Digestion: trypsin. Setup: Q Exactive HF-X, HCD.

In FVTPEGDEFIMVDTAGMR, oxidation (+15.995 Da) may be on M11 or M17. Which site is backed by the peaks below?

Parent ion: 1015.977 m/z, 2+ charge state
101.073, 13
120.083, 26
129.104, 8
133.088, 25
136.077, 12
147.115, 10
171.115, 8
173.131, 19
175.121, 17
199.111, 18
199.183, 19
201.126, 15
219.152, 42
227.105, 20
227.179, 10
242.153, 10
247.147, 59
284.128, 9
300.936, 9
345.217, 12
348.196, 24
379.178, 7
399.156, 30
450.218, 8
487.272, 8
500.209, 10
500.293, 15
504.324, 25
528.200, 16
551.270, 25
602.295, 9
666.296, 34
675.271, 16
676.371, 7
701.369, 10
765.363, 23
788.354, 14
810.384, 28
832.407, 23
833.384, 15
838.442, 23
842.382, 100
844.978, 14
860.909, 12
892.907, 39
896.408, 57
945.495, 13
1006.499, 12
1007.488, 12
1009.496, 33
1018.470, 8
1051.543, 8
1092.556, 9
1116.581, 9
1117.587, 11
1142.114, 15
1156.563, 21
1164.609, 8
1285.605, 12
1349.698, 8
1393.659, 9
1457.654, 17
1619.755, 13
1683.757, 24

What is seen for y5 at 551.270, y6 at 666.296 and y7 at 765.363 fits M17 and does not fit M11. Result: site M17, FVTPEGDEFIMVDTAGM[Oxidation]R.

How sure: almost certain, 99%
Ions assigned: 175.121 is y1, 379.178 is y3, 450.218 is y4, 551.270 is y5, 666.296 is y6, 765.363 is y7, 896.408 is y8, 1009.496 is y9, 1156.563 is y10, 1285.605 is y11, 1457.654 is y13, 1683.757 is y15, 842.382 is y15²⁺, 892.907 is y16²⁺, 247.147 is b2, 348.196 is b3, 487.272 is y5-CH4SO, 602.295 is y6-CH4SO, 701.369 is y7-CH4SO, 832.407 is y8-CH4SO, 945.495 is y9-CH4SO, 1393.659 is y13-CH4SO, 1619.755 is y15-CH4SO, 810.384 is y15-CH4SO²⁺, 833.384 is y15-H2O²⁺, 860.909 is y16-CH4SO²⁺, 219.152 is a2, 171.115 is int TP-CO, 173.131 is int VT-CO, 199.111 is int TP, 201.126 is int VT, 227.105 is int PE, 284.128 is int PEG, 399.156 is int PEGD, 528.200 is int PEGDE, 675.271 is int PEGDEF, 120.083 is Imm-F